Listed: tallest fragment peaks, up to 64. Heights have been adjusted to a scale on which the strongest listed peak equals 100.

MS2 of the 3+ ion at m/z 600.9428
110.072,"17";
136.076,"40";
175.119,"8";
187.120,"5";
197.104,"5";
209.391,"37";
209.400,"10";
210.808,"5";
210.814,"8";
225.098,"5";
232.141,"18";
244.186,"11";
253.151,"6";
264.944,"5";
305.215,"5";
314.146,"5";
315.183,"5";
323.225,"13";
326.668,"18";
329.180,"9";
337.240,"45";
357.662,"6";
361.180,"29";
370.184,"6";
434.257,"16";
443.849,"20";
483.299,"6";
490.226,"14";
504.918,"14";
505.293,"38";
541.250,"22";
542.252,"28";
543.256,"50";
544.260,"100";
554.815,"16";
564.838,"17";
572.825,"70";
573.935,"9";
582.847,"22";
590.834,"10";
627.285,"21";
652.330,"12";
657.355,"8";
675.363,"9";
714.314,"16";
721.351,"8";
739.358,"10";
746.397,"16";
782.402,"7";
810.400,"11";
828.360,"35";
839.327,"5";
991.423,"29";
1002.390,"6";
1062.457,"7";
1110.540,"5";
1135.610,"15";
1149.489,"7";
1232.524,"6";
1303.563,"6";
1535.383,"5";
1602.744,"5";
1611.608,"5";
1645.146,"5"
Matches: {"(tmtpro)-EAM(ox)SAYNSHEEGR": "99%"}
Chemical formula: C67[13C]7H114N20[15N]2O28S | Mass error: -0.2 ppm | Protein's organism: Python bivittatus | Neutral mass: 1799.807 Da | Order not fixed by the main ion series: none
Annotated peaks:
110.072,"17" (Imm-H);
136.076,"40" (Imm-Y);
175.119,"8" (y1+);
187.120,"5" (unknown);
197.104,"5" (unknown);
209.391,"37" (unknown);
209.400,"10" (unknown);
210.808,"5" (unknown);
210.814,"8" (unknown);
225.098,"5" (unknown);
232.141,"18" (y2+);
244.186,"11" (unknown);
253.151,"6" (unknown);
264.944,"5" (unknown);
305.215,"5" (intact tag);
314.146,"5" (y5++);
315.183,"5" (unknown);
323.225,"13" (unknown);
326.668,"18" (unknown);
329.180,"9" (unknown);
337.240,"45" (unknown);
357.662,"6" (y6++);
361.180,"29" (y3+);
370.184,"6" (unknown);
434.257,"16" (b1+);
443.849,"20" (unknown);
483.299,"6" (unknown);
490.226,"14" (y4+);
504.918,"14" (unknown);
505.293,"38" (b2+);
541.250,"22" (unknown);
542.252,"28" (unknown);
543.256,"50" (unknown);
544.260,"100" (unknown);
554.815,"16" (unknown);
564.838,"17" (unknown);
572.825,"70" (unknown);
573.935,"9" (unknown);
582.847,"22" (unknown);
590.834,"10" (unknown);
627.285,"21" (y5+);
652.330,"12" (b3+);
657.355,"8" (unknown);
675.363,"9" (b4-CH4SO+);
714.314,"16" (y6+);
721.351,"8" (b4-H2O+);
739.358,"10" (b4+);
746.397,"16" (b5-CH4SO+);
782.402,"7" (a5+);
810.400,"11" (b5+);
828.360,"35" (y7+);
839.327,"5" (unknown);
991.423,"29" (y8+);
1002.390,"6" (unknown);
1062.457,"7" (y9+);
1110.540,"5" (b8-CH4SO+);
1135.610,"15" (unknown);
1149.489,"7" (y10+);
1232.524,"6" (y11-CH4SO+);
1303.563,"6" (y12-CH4SO+);
1535.383,"5" (unknown);
1602.744,"5" (unknown);
1611.608,"5" (unknown);
1645.146,"5" (unknown)

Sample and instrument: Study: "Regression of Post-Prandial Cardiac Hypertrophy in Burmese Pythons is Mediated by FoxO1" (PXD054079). The sample was prepared from Python bivittatus. Recorded for this sample: material: heart ventricle tissue; mixed: pooled feeding timepoints (TMT multiplex). Enzyme: trypsin. Which instrument? Q Exactive HF-X. Fragment peaks have been charge-reduced to 1+ wherever their charge could be determined.